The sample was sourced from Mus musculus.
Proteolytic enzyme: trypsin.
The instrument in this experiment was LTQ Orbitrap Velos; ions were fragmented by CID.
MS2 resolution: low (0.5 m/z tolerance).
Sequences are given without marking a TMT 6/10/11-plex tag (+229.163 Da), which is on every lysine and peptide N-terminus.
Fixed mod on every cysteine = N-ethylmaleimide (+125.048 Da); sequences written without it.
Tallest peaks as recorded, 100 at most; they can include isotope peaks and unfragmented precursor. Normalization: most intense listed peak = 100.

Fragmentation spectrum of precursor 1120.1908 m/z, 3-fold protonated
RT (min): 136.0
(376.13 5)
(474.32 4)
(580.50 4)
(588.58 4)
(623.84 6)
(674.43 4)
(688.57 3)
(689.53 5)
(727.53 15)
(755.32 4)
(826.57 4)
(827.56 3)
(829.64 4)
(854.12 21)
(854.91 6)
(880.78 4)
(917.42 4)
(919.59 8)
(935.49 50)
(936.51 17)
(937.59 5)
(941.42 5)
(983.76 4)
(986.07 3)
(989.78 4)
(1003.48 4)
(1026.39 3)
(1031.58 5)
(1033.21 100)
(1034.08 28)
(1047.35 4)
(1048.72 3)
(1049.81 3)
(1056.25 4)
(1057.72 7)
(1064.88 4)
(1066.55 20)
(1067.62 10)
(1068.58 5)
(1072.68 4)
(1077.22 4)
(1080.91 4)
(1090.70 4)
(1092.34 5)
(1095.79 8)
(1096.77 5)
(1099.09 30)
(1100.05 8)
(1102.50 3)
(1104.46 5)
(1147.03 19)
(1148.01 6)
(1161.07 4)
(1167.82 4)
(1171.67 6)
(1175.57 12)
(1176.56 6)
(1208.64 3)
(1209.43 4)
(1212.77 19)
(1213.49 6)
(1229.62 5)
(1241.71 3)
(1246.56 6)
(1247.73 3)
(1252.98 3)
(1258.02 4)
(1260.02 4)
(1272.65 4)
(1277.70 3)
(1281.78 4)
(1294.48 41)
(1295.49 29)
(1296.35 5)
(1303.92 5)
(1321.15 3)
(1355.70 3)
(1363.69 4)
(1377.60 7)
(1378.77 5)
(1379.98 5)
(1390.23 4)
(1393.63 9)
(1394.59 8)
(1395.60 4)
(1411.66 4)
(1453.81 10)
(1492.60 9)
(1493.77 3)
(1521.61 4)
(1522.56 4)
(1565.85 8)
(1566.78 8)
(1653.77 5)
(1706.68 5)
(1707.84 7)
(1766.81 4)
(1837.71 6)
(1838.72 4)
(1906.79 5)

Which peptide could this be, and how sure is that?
{"ADEPIADYAAMDDVMQVCMPEEGFK": "99%"}

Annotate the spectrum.
- 935.49: y6+
- 1066.55: y7+
- 1294.48: y8+
- 1393.63: y9+
- 1521.61: y10+
- 755.32: b5+
- 941.42: b7+
- 1104.46: b8+
- 1175.57: b9+
- 1246.56: b10+
- 1377.60: b11+
- 1492.60: b12+
- 1706.68: b14+
- 854.12: b14++
- 1837.71: b15+
- 919.59: b15++
- 1033.21: b17++
- 1147.03: b18++
- 1212.77: b19++
- 917.42: y6-H2O+
- 936.51: y6+ isotope
- 1067.62: y7+ isotope
- 1176.56: b9+ isotope
- 1247.73: b10+ isotope
- 1295.49: y8+ isotope
- 1378.77: b11+ isotope
- 1394.59: y9+ isotope
- 1493.77: b12+ isotope
- 1522.56: y10+ isotope
- 1838.72: b15+ isotope

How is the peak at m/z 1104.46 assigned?
Ion b8+ is the peak at m/z 1104.46: the first 8 residues (ADEPIADY), charge 1+.